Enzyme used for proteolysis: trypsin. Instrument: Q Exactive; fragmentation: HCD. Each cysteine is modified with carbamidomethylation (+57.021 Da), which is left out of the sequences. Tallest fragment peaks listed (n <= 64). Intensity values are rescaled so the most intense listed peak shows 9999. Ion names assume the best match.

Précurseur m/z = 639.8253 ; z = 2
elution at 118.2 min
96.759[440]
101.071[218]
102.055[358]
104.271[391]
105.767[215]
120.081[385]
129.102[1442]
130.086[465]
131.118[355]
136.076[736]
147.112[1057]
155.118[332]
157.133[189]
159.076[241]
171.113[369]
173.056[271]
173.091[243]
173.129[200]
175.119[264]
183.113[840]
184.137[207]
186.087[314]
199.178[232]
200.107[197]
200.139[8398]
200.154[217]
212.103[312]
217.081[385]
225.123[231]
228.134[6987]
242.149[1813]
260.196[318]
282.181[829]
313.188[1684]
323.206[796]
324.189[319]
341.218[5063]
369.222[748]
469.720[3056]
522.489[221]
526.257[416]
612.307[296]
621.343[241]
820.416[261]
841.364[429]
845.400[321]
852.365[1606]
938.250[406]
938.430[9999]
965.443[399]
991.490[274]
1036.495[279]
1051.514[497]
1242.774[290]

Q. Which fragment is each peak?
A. 175.119 is y1, 369.222 is y3, 612.307 is y5, 938.430 is y8, 469.720 is y8++, 1051.514 is y9, 526.257 is y9++, 228.134 is b2, 341.218 is b3, 323.206 is b3-H2O, 324.189 is b3-NH3, 200.139 is a2, 212.103 is internal PN, 102.055 is Imm-E

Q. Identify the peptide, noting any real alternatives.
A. NLIPNDENPPR (confident)